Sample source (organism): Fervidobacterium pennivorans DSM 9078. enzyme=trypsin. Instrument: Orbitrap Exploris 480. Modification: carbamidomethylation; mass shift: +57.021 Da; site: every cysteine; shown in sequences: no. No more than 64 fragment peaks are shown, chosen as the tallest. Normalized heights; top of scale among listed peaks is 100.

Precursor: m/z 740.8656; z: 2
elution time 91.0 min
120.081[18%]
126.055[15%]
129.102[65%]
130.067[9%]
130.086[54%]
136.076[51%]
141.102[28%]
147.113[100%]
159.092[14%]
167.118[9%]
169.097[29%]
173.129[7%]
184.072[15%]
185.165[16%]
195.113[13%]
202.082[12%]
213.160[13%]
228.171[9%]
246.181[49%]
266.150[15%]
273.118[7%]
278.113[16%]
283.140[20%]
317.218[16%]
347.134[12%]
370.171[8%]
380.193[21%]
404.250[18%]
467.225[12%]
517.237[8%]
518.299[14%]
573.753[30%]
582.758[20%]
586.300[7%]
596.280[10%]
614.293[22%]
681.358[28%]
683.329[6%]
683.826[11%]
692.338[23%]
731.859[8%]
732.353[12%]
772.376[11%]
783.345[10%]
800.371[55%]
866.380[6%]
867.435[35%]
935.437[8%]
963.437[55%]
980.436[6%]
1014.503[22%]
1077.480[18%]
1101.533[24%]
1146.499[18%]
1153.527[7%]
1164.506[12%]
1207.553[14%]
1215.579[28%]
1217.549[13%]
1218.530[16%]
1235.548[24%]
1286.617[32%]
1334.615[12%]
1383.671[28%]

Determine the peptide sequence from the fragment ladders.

Precursor m/z = 740.8656, charge = 2+, neutral mass = 1479.717 Da.

We read the y series from the C-terminus, starting from water plus a proton (19.018):
y1 147.113: +128.095 = K
y2 246.181: +99.068 = V
y3 317.218: +71.037 = A
y4 404.250: +87.032 = S
y6 681.358: +277.108 = possibly N + Y
y7 867.435: +186.077 = W
y8 1014.503: +147.068 = F
y9 1101.533: +87.030 = S
y10 1215.579: +114.046 = N
y11 1286.617: +71.038 = A
y12 1383.671: +97.054 = P
Step from the last y ion to MH+: 97.05 = P

b series, N-terminal end first, starting from the mass of a proton (1.007):
b2 195.113: +194.106 = tentatively P + P
b3 266.150: +71.037 = A
b4 380.193: +114.043 = N
b5 467.225: +87.032 = S
b6 614.293: +147.068 = F
b7 800.371: +186.078 = W
b8 963.437: +163.066 = Y
b9 1077.480: +114.043 = N
b10 1164.506: +87.026 = S
b11 1235.548: +71.042 = A
b12 1334.615: +99.067 = V
Going from the last b ion to the whole peptide (MH+ minus water): 128.10 = K

The peptide assignment is PPANSFWYNSAVK, for which the calculated mass is 1479.715 Da.

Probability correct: 99%
Annotation:
147.113,y1
129.102,y1-H2O
800.371,b7
963.437,b8
130.086,y1-NH3
136.076,Y immonium
246.181,y2
867.435,y7
1286.617,y11
169.097,int. PA
1215.579,y10
1383.671,y12
681.358,y6
141.102,int. PA-CO
1101.533,y9
1235.548,b11
692.338,y12^2+
1014.503,y8
614.293,b6
380.193,b4
283.140,int. PAN
120.081,F immonium
1146.499,b10-H2O
1077.480,b9
404.250,y4
1218.530,b11-NH3
317.218,y3
278.113,int. YN
266.150,b3
184.072,int. NS-H2O
159.092,W immonium
1207.553,a11
195.113,b2
467.225,b5
732.353,prec-NH3^2+
202.082,int. NS
1334.615,b12
1164.506,b10
683.826,y12-NH3^2+
772.376,a7
783.345,b7-NH3
596.280,b6-H2O
167.118,a2
228.171,y2-H2O
517.237,int. PANSF
731.859,prec-H2O^2+
370.171,int. PANS
935.437,a8
273.118,int. ANS
586.300,a6
683.329,y12-H2O^2+